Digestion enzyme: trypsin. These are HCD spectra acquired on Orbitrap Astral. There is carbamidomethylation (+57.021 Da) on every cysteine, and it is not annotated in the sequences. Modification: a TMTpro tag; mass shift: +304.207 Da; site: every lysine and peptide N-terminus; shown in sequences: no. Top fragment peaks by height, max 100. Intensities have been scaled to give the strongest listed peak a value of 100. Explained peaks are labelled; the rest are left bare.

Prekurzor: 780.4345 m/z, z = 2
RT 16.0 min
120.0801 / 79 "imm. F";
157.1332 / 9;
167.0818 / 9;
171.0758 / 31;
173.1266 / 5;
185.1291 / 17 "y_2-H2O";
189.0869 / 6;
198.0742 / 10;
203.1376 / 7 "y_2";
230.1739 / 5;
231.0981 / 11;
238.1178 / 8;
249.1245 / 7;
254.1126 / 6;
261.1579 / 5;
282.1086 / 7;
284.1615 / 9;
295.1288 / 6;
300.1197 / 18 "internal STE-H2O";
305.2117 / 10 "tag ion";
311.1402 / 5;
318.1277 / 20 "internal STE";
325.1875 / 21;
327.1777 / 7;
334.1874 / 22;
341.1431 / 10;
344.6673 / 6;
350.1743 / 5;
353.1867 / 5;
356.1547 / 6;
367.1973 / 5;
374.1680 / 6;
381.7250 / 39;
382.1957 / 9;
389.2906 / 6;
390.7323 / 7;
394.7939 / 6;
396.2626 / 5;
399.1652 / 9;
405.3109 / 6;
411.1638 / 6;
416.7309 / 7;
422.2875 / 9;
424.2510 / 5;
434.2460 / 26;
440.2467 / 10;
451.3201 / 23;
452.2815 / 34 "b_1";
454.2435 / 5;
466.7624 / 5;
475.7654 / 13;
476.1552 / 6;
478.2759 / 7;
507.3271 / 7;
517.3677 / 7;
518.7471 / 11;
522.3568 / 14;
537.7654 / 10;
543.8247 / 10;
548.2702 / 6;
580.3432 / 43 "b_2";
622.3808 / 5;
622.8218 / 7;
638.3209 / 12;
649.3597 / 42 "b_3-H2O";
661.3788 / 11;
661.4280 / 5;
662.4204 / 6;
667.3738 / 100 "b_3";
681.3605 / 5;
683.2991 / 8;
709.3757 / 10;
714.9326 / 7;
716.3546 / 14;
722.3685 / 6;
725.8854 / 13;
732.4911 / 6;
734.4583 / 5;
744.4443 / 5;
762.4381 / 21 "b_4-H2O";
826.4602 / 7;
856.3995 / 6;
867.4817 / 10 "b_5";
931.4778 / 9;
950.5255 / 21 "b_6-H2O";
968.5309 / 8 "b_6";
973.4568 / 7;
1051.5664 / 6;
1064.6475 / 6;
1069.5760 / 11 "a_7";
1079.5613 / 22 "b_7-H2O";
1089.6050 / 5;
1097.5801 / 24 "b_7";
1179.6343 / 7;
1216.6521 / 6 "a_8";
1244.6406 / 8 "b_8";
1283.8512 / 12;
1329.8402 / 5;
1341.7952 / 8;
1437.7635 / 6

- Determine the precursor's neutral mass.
  1558.854 Da. Working: subtract the proton mass 1.00728 from the m/z, then multiply by 2.

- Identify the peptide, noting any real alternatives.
  FQSISTEFLAL (prob. 99%)

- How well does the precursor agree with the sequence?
  Calc. m/z 780.4357, error -1.5 ppm.